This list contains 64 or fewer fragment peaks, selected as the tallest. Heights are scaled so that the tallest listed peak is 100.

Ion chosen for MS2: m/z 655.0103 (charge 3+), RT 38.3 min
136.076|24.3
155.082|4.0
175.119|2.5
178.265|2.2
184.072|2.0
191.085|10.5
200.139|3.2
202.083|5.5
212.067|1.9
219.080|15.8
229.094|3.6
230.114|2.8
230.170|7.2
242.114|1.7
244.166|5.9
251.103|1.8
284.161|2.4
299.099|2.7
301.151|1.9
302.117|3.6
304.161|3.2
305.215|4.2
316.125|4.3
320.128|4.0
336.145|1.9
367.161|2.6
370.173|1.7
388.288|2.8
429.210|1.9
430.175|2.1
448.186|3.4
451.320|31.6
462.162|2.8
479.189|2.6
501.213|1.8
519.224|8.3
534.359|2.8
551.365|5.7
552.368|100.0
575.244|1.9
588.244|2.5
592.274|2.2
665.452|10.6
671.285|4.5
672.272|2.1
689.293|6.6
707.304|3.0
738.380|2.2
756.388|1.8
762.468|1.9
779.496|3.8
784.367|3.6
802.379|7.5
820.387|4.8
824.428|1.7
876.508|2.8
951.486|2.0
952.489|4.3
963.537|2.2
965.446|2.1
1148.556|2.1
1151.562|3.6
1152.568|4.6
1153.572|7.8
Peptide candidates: {"M(ox)ATQASTLYSNNITK(tmtpro)": "99%"}
Modified residues: oxidation on M1 and a TMTpro tag on K15
Formula: C77[13C]7H140N20[15N]2O29S
Calculated mass: 1962.0053 Da
Matched intensity: 76%
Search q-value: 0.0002
Protein: NAD(P) transhydrogenase, mitochondrial (Nnt, Q61941)
Measured neutral mass: 1962.009 Da
Peak identities:
136.076|24.3 Y immonium
155.082|4.0 b2-CH4SO+
175.119|2.5 ?
178.265|2.2 ?
184.072|2.0 int(SN-H2O)
191.085|10.5 a2+
200.139|3.2 ?
202.083|5.5 int(SN)
212.067|1.9 ?
219.080|15.8 b2+
229.094|3.6 int(NN)
230.114|2.8 int(TQ)
230.170|7.2 ?
242.114|1.7 ?
244.166|5.9 ?
251.103|1.8 int(YS)
284.161|2.4 ?
299.099|2.7 ?
301.151|1.9 int(ATQ)
302.117|3.6 b3-H2O+
304.161|3.2 ?
305.215|4.2 intact tag
316.125|4.3 int(SNN)
320.128|4.0 b3+
336.145|1.9 ?
367.161|2.6 ?
370.173|1.7 ?
388.288|2.8 ?
429.210|1.9 int(SNNI)
430.175|2.1 b4-H2O+
448.186|3.4 b4+
451.320|31.6 y1+
462.162|2.8 ?
479.189|2.6 int(YSNN)
501.213|1.8 b5-H2O+
519.224|8.3 b5+
534.359|2.8 y2-H2O+
551.365|5.7 ?
552.368|100.0 y2+
575.244|1.9 ?
588.244|2.5 b6-H2O+
592.274|2.2 ?
665.452|10.6 y3+
671.285|4.5 ?
672.272|2.1 ?
689.293|6.6 b7-H2O+
707.304|3.0 b7+
738.380|2.2 ?
756.388|1.8 b8-CH4SO+
762.468|1.9 y4-NH3+
779.496|3.8 y4+
784.367|3.6 ?
802.379|7.5 b8-H2O+
820.387|4.8 b8+
824.428|1.7 ?
876.508|2.8 y5-NH3+
951.486|2.0 ?
952.489|4.3 ?
963.537|2.2 y6-NH3+
965.446|2.1 b9-H2O+
1148.556|2.1 ?
1151.562|3.6 ?
1152.568|4.6 ?
1153.572|7.8 ?

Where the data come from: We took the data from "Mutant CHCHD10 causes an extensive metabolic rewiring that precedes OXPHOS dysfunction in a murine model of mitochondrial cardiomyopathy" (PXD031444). In terms of species, the sample is from Mus musculus. Cleaved with trypsin. Acquired on Orbitrap Fusion Lumos with HCD.